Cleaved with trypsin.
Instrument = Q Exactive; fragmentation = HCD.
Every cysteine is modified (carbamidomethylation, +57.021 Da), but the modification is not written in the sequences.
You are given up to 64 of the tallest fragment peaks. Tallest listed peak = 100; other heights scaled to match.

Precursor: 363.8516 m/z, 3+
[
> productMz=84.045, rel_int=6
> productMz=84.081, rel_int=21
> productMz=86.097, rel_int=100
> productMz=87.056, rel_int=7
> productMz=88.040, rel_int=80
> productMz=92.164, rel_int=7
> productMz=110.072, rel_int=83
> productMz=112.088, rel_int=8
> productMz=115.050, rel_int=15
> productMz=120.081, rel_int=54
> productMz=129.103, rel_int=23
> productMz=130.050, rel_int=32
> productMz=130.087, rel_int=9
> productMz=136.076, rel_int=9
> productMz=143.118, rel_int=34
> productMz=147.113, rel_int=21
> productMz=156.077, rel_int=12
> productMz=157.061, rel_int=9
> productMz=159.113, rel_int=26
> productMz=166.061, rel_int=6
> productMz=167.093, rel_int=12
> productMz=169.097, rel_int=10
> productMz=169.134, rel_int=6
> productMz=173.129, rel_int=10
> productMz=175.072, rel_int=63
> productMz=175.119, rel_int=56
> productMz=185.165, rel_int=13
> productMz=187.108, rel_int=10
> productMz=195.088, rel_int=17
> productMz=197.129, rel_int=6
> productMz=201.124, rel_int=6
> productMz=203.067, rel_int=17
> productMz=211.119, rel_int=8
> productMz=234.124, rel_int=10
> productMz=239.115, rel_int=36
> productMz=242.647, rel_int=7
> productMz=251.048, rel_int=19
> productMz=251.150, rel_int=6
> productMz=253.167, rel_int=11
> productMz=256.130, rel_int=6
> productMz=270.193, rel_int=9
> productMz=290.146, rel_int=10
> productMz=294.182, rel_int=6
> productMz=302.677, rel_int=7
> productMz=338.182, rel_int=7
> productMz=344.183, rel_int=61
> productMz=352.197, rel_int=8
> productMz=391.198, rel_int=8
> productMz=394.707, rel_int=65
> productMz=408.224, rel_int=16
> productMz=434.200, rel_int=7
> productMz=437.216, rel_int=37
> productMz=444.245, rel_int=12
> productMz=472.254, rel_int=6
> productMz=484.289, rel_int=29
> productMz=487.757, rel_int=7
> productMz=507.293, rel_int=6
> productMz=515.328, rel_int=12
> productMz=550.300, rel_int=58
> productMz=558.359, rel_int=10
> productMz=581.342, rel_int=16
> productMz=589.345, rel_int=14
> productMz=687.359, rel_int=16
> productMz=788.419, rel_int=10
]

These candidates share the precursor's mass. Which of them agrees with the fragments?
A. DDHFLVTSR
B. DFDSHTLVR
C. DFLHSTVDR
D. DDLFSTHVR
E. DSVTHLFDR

E, namely DSVTHLFDR. Matched b and y fragment ions: 2 for A, 2 for B, 3 for C, 2 for D and 10 for E.

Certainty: secure
Annotated peaks: 86.097 Imm-L/I, 110.072 Imm-H, 88.040 a1, 394.707 y6²⁺, 175.072 a2, 344.183 y5²⁺, 550.300 y4, 175.119 y1, 120.081 Imm-F, 437.216 y3, 239.115 TH internal, 159.113 SV-CO internal, 203.067 b2, 687.359 y5, 444.245 y7²⁺, 169.097 SV-H2O internal, 173.129 VT-CO internal, 290.146 y2, 187.108 SV internal, 352.197 THL internal, 112.088 Imm-R-NH3, 211.119 TH-CO internal, 487.757 y8²⁺, 338.182 VTH internal, 251.150 HL internal, 201.124 VT internal
Looks chimeric with: LRVDPVNFK (3+, m/z 363.22): 147.113 y1, 270.193 b2, 294.182 y2, 408.224 y3, 484.289 b4, 507.293 y4, 581.342 b5